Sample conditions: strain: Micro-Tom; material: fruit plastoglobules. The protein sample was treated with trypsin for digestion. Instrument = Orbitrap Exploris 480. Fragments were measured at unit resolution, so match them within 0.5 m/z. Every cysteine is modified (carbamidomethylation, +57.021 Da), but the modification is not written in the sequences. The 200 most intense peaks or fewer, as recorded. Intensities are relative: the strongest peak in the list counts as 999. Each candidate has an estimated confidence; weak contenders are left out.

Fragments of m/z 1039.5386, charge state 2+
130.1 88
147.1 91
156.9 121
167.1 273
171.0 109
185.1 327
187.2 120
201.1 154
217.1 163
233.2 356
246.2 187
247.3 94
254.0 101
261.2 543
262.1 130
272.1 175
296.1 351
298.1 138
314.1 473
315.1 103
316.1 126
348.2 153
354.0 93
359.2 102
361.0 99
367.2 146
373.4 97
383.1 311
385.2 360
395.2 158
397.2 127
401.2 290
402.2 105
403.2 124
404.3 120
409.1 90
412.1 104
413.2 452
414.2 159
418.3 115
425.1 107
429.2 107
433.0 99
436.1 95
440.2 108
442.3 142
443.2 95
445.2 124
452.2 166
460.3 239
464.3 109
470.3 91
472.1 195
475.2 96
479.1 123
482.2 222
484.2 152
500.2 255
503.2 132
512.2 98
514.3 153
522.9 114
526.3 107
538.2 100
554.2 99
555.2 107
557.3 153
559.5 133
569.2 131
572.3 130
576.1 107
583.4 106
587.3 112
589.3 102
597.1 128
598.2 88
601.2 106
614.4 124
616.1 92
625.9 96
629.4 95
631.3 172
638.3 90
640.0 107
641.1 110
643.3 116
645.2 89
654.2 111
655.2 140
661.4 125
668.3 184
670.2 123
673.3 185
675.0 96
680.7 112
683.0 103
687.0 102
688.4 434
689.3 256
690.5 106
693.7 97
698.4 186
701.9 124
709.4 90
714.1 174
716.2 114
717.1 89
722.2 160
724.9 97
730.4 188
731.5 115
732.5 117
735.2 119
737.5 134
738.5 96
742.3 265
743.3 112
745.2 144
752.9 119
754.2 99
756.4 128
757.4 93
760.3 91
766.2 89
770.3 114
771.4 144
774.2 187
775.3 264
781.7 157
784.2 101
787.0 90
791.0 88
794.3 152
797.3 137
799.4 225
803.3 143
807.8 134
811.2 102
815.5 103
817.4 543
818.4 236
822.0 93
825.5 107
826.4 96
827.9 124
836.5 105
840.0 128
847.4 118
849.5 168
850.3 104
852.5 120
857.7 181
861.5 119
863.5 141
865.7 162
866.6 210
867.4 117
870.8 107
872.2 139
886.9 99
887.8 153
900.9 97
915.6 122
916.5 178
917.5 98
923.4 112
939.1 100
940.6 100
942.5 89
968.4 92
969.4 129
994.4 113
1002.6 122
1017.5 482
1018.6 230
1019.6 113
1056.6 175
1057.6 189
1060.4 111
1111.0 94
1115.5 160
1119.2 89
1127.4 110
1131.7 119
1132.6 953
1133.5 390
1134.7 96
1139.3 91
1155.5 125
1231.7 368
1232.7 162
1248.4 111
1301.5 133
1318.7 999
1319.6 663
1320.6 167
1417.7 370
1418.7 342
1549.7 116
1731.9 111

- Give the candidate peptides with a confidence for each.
  FLSPSEVSVDTVEGGNTIVK
Conf.: 0.99

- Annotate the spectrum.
  y13 (1318.7), y11 (1132.6), y13 13C (1319.6), b2 (261.2), y8 (817.4), y10 (1017.5), y7 (688.4), y11 13C (1133.5), y14 (1417.7), y12 (1231.7), a2 (233.2), y14 13C (1418.7), b7-H2O (742.3), y7 13C (689.3), y4 (460.3), y8 13C (818.4), y10 13C (1018.6), y8-H2O (799.4), y2 (246.2), y9 (916.5), y6 (631.3), y12 13C (1232.7), b3 (348.2), y5-NH3 (557.3), b5-H2O (514.3), y4-H2O (442.3), b6 (661.4), b4 (445.2), b8 (847.4), b6-H2O (643.3), b7-H2O 13C (743.3), y3 (359.2), y9 13C (917.5), b7 (760.3), y1 (147.1), y1-NH3 (130.1)